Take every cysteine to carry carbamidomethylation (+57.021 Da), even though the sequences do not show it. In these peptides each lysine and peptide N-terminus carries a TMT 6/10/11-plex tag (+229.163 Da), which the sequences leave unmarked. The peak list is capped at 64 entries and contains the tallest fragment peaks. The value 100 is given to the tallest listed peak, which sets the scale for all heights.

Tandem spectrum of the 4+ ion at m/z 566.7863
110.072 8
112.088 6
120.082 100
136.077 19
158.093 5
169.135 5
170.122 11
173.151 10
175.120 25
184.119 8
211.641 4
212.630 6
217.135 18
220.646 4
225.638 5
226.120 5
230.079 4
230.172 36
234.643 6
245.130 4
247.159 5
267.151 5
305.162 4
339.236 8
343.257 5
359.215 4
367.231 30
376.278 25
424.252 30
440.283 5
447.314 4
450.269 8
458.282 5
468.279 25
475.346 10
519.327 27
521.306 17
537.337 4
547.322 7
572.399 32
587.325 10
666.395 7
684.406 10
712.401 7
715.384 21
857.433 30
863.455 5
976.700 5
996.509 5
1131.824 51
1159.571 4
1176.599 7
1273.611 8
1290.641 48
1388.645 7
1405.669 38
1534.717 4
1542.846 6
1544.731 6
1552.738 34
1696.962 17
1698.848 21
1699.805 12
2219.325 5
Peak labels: [(175.120, "y1 +R"), (857.433, "y6"), (1176.599, "y8 +YR"), (1290.641, "y9 +N"), (1405.669, "y10 +N(deam)"), (1552.738, "y11 +F"), (1699.805, "y12 +F"), (367.231, "b1 +H"), (184.119, "b1++"), (468.279, "b2 +T"), (234.643, "b2++"), (712.401, "b4 +PF"), (158.093, "y1-NH3"), (305.162, "y2-NH3"), (996.509, "y7-NH3"), (1159.571, "y8-NH3"), (1273.611, "y9-NH3"), (1388.645, "y10-NH3"), (450.269, "b2-H2O"), (225.638, "b2-H2O++"), (547.322, "b3-H2O"), (339.236, "a1"), (440.283, "a2"), (537.337, "a3"), (684.406, "a4"), (217.135, "internal PF-CO"), (226.120, "internal PQ"), (230.079, "internal N(deam)N"), (245.130, "internal PF"), (110.072, "immonium H"), (112.088, "immonium R-NH3"), (120.082, "immonium F"), (136.077, "immonium Y"), (230.172, "cleaved tag")]
Possible sequences:
* HTPFFN(deam)NYRPQFYFR: 98%
Mods: deamidation on N6; Molecular formula: C107[13C]4H147N26[15N]O25; Calculated monoisotopic mass: 2263.1166 Da; Explained intensity: 60%; Backbone bonds with an ion: 9 of 14; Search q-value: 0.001; Organism: Cupriavidus necator; Neutral mass: 2263.116 Da

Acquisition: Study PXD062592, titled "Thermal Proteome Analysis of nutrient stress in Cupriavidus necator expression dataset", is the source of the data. Derived from Cupriavidus necator H16. Conditions of this sample: strain: H16; material: cells. For digestion, trypsin was used. Spectra from Q Exactive. Charge deconvolution was applied to those fragments whose charge was readable.